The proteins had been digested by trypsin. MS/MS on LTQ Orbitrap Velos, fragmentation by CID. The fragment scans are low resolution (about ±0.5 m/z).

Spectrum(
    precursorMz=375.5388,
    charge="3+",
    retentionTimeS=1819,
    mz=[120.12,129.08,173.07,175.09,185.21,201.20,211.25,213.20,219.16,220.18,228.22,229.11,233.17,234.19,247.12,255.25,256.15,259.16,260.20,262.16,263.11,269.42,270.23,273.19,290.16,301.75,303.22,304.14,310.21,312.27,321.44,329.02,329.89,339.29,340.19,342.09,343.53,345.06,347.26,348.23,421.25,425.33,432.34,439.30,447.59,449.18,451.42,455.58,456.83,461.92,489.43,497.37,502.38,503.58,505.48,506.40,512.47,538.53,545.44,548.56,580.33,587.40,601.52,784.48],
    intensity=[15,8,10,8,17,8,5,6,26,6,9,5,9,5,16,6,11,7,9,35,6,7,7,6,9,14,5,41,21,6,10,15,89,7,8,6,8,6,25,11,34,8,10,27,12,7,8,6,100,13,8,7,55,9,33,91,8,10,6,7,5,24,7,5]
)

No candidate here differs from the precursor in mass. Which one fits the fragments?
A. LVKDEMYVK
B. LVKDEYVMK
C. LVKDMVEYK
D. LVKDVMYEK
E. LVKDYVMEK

Option C. The b and y ion matches total 7 for A, 7 for B, 13 for C, 10 for D and 8 for E.

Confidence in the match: secure, 99%
Fragment matches: 310.21: y2; 439.30: y3; 538.53: y4; 784.48: y6; 456.83: y7^2; 506.40: y8^2; 213.20: b2; 587.40: b5; 129.08: y1-18; 185.21: a2